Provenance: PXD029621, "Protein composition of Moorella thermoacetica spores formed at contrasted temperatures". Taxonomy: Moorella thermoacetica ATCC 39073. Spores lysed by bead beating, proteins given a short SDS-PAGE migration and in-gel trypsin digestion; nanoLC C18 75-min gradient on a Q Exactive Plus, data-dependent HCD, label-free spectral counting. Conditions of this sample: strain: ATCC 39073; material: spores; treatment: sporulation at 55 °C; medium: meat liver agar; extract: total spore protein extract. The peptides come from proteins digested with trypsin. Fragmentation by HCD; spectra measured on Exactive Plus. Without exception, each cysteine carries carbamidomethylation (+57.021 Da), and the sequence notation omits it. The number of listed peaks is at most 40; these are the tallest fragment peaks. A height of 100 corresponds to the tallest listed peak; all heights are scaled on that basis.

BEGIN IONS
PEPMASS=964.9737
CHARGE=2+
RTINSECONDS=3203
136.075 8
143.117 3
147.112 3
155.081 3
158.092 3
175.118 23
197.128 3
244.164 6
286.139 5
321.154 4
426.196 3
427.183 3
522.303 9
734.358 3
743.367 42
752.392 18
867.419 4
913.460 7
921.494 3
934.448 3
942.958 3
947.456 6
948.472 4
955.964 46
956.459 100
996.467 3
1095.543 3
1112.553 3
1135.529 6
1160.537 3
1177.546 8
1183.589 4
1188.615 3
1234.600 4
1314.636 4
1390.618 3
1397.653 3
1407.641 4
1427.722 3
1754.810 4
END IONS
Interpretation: QSLDAYVREDTELAYR (0.90)
Modified residues: none | Chemical formula: C83H129N23O30 | Precursor mass error: +2.7 ppm | Cleavages seen: 6 of 15 | Precursor neutral mass: 1927.933 Da | Order not shown by the fragments: Q1-D4, A5-R8, T11-E12, L13-Y15
Interpreted peaks:
956.459: parent-NH3 2+
955.964: parent-H2O 2+
743.367: y12 2+
175.118: y1
752.392: y6
522.303: y4
1177.546: b10
136.075: Y immonium
1135.529: y9-NH3
1234.600: y10-NH3
321.154: y2-NH3
1407.641: b12
867.419: y7
1754.810: b15
996.467: y8
1390.618: b12-NH3
427.183: b4-NH3
734.358: y12-H2O 2+
426.196: b4-H2O
158.092: y1-NH3